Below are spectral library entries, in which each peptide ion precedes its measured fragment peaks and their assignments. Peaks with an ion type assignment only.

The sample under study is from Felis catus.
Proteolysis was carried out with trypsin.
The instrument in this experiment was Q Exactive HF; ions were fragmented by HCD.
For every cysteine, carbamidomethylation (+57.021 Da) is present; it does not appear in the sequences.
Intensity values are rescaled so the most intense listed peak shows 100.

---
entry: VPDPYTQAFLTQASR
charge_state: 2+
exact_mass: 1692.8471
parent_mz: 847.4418
mz_array: [120.081, 136.076, 169.134, 175.120, 197.128, 294.148, 312.158, 333.189, 562.301, 822.441, 893.480, 1021.543, 1122.584, 1382.697, 1497.736]
intensity_array: [55, 100, 73, 81, 80, 41, 23, 18, 38, 27, 31, 36, 38, 43, 23]
ion: ["imm. F", "imm. Y", "a2", "y1", "b2", "b3-H2O", "b3", "y3", "y5", "y7", "y8", "y9", "y10", "y12", "y13"]
How sure: 99%

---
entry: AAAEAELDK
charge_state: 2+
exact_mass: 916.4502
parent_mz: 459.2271
mz_array: [84.045, 84.082, 86.097, 102.055, 115.087, 129.103, 130.086, 143.082, 147.113, 214.119, 244.129, 262.141, 272.122, 315.167, 343.160, 375.231, 401.168, 575.303, 704.342, 775.391]
intensity_array: [18, 43, 77, 12, 64, 100, 24, 53, 48, 10, 4, 15, 4, 5, 3, 14, 3, 15, 10, 10]
ion: ["imm. E-H2O", "imm. K-NH3", "imm. L/I", "imm. E", "a2", "y1-H2O", "y1-NH3", "b2", "y1", "b3", "y2-H2O", "y2", "internal AAE", "a4", "b4", "y3", "internal AEAE", "y5", "y6", "y7"]
How sure: 99%

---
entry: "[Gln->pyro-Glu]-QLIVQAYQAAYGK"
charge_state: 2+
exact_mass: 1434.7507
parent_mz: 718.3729
mz_array: [101.071, 129.102, 130.086, 136.076, 147.113, 186.124, 187.108, 197.128, 204.134, 207.113, 292.129, 310.213, 338.207, 363.167, 367.197, 409.282, 434.203, 437.280, 438.235, 509.270, 620.306, 636.367, 637.332, 800.390, 871.428, 982.470]
intensity_array: [57, 95, 49, 100, 93, 11, 34, 27, 53, 16, 13, 34, 64, 34, 43, 11, 17, 24, 33, 41, 10, 10, 9, 31, 28, 14]
ion: ["imm. Q", "y1-H2O", "y1-NH3", "imm. Y", "y1", "y2-H2O", "y2-NH3", "a2", "y2", "b2-H2O", "internal AYG", "a3", "b3", "internal QAY", "y3", "a4", "internal AYQA", "b4", "y4", "y5", "y6-NH3", "b6", "y6", "y7", "y8", "y9-NH3"]
How sure: 99%

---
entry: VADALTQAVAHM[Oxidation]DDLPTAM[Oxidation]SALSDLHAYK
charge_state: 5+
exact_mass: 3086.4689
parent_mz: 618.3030
mz_array: [212.103, 215.140, 219.079, 230.113, 235.074, 251.152, 252.135, 258.110, 259.640, 270.145, 286.140, 288.101, 300.156, 301.152, 306.111, 310.176, 316.183, 322.188, 325.186, 329.182, 343.197, 357.179, 366.174, 371.191, 381.216, 437.216, 442.268, 470.259, 473.755, 515.156, 518.270, 626.294, 631.354, 746.378, 760.869, 761.368, 770.410, 833.415, 946.499, 997.448, 1017.538, 1104.570]
intensity_array: [11, 10, 10, 37, 25, 9, 24, 48, 8, 9, 84, 9, 26, 8, 11, 37, 8, 10, 14, 21, 11, 44, 6, 22, 47, 6, 7, 9, 13, 31, 54, 6, 40, 32, 8, 10, 8, 100, 71, 7, 25, 49]
ion: ["internal TQ-H2O", "internal LT", "internal AM[Oxidation]", "internal TQ", "internal M[Oxidation]S", "internal LH", "internal PTA-H2O", "internal ADA", "y4²⁺", "internal PTA", "b3", "internal AM[Oxidation]S-H2O", "internal DAL", "internal TQA", "internal AM[Oxidation]S", "y2", "y5²⁺", "internal LHA", "internal LTQ-H2O", "a4", "internal LTQ", "b4", "internal DLH", "internal ADAL", "y3", "internal DLHA", "a5", "b5", "y8²⁺", "internal HM[Oxidation]DD", "y4", "y11²⁺", "y5", "y6", "y14²⁺", "y14²⁺+i", "b8", "y7", "y8", "y18-NH3²⁺", "y9", "y10"]
How sure: 99%